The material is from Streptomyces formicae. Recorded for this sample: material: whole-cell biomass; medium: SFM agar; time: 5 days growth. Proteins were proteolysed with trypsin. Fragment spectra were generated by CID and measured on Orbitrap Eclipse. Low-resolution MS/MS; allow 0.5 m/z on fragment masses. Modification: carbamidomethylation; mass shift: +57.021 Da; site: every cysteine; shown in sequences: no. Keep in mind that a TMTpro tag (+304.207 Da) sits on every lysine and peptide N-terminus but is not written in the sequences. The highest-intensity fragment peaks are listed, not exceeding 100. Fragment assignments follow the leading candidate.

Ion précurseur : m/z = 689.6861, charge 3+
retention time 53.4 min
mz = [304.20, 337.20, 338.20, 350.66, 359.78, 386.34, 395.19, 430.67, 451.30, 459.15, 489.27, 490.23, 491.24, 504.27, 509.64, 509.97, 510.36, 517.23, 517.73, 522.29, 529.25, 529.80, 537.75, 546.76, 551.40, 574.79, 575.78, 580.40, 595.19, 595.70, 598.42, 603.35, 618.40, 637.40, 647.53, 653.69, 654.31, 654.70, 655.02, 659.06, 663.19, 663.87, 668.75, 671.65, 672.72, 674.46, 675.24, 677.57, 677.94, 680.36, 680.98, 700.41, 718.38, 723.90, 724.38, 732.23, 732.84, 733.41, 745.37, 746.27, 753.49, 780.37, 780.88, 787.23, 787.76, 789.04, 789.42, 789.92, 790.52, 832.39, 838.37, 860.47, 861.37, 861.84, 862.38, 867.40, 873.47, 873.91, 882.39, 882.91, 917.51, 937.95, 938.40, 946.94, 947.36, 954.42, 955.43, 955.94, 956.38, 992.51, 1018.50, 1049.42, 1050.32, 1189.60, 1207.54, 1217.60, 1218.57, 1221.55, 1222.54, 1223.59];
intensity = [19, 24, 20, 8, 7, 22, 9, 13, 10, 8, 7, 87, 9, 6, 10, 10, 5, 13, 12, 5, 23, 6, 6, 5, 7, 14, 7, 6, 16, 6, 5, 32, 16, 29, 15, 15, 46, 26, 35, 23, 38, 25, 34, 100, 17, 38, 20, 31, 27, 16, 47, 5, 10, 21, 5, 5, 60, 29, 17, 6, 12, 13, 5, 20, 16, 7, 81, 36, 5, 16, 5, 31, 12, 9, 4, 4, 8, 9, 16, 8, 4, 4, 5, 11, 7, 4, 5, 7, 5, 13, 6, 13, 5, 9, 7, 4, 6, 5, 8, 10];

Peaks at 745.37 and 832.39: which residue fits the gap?
Here the gap is 87.02, a match for serine (S) with its residue mass of 87.03.

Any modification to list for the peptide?
None to report.

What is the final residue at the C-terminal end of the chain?
R, arginine.

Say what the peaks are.
- 304.20: y2
- 490.23: y4
- 491.24: y4 M+1
- 504.27: b2
- 603.35: y5
- 618.40: b10^2
- 674.46: y6
- 700.41: b4-18
- 718.38: b4
- 723.90: b13-18^2
- 732.84: b13^2
- 745.37: y7
- 746.27: y7 M+1
- 789.92: b14^2
- 832.39: y8
- 860.47: b6
- 861.37: b6 M+1
- 882.39: b16^2
- 917.51: b7
- 946.94: b17^2
- 992.51: y9
- 1018.50: b8
- 1049.42: y10
- 1050.32: y10 M+1
- 1207.54: y12
- 1217.60: b10-18

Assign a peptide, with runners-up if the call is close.
* QAITAAGTGCSAALDAER [0.99]

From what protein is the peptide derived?
Thioredoxin reductase (trxB, A0ABY3WY69), residues 287 to 304; number of other genes with the same peptide: 1.

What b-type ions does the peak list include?
b2, b4, b6, b7, b8, b10, b13, b14, b16 and b17.

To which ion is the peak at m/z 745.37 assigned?
The peak at m/z 745.37 is y7: the last 7 residues (AALDAER), charge 1+.

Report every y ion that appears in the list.
y2, y4, y5, y6, y7, y8, y9, y10 and y12.